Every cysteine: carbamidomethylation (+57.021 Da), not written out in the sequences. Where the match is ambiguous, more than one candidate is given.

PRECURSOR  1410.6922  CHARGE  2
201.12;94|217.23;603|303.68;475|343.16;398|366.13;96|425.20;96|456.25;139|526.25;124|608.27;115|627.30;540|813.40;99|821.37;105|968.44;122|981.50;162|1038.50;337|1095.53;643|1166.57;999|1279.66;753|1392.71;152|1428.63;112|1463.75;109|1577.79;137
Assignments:
| m/z | ion |
|---|---|
| 425.20 | y3 +YDK |
| 526.25 | y4 +T |
| 627.30 | y5 +T |
| 813.40 | y7 +SV |
| 981.50 | y9 +PA |
| 1038.50 | y10 +G |
| 1095.53 | y11 +G |
| 1166.57 | y12 +A |
| 1279.66 | y13 +I |
| 1392.71 | y14 +I |
| 1463.75 | y15 +A |
| 1577.79 | y16 +N |
| 343.16 | b3 +DIN |
| 456.25 | b4 +L |
| 821.37 | b7 +SDY |
| 968.44 | b8 +F |
| 1428.63 | b12 |
| 201.12 | a2 |
| 366.13 | internal-SDY |
Proposed sequence: DINLSDYFFQNAIIAGGPASVTTYDK - firm, 99%
Molecular formula: C128H190N30O42 | Intensity explained: 81% | Backbone bonds with an ion: 16 of 25 | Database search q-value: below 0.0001 | Protein's organism: Streptococcus mutans | Measured neutral mass: 2819.370 Da

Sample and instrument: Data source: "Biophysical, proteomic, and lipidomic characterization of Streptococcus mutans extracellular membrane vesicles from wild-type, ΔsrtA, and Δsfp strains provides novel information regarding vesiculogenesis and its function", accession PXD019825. The sample under study is from Streptococcus mutans serotype C. Conditions of this sample: material: cytoplasmic membrane; medium: Terleckyj defined medium; genotype: wild type. enzyme=trypsin. Tandem mass spectra were obtained on Q Exactive HF.